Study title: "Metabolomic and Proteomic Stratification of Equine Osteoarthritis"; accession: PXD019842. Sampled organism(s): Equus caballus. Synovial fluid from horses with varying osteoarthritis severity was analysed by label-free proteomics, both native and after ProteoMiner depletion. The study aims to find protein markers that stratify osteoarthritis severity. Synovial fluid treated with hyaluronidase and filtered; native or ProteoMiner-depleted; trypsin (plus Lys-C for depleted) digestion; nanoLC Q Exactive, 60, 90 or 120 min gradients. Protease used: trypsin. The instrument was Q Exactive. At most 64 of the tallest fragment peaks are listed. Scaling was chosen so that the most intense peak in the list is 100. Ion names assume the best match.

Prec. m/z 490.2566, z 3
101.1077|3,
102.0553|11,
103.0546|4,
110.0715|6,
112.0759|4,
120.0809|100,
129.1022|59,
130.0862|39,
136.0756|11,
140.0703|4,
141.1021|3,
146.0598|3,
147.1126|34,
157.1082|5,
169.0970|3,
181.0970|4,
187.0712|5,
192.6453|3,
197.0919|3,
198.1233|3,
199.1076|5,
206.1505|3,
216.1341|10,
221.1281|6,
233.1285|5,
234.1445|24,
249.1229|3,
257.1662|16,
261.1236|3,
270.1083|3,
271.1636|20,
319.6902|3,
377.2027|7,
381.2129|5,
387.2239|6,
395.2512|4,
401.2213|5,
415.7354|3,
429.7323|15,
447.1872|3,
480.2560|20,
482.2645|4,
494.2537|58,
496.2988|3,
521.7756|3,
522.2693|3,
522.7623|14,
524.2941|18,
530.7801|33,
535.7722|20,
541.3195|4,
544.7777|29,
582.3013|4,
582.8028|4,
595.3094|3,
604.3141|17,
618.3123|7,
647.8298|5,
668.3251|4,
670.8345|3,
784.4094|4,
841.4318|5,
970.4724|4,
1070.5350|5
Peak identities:
* 147.11 = y_1
* 234.14 = y_2
* 381.21 = y_3
* 482.26 = y_4
* 668.33 = y_6
* 157.11 = b_2^2
* 541.32 = b_4
* 271.16 = b_4^2
* 319.69 = b_5^2
* 401.22 = b_6^2
* 429.73 = b_7^2
* 494.25 = b_8^2
* 544.78 = b_9^2
* 618.31 = b_10^2
* 129.10 = y_1-H2O
* 130.09 = y_1-NH3
* 216.13 = y_2-H2O
* 647.83 = y_11-H2O^2
* 395.25 = b_3-NH3
* 524.29 = b_4-NH3
* 784.41 = b_6-NH3
* 841.43 = b_7-NH3
* 970.47 = b_8-NH3
* 1070.54 = b_9-H2O
* 535.77 = b_9-H2O^2
* 187.07 = GE internal
* 221.13 = TF-CO internal
* 233.13 = PY-CO internal
* 249.12 = TF internal
* 261.12 = PY internal
* 447.19 = EPYG internal
* 101.11 = imm K
* 102.06 = imm E
* 120.08 = imm F
* 136.08 = imm Y
Match: RRVEPYGETFSK
Assignment confidence: very high
Precursor error: +0.6 ppm; Matched intensity: 74%; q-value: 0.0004; Protein: Apolipoprotein A-IV (APOA4, F6RZ27); Protein positions: 308-319; Taxon: Equus caballus; Order not shown by the fragments: V3-E4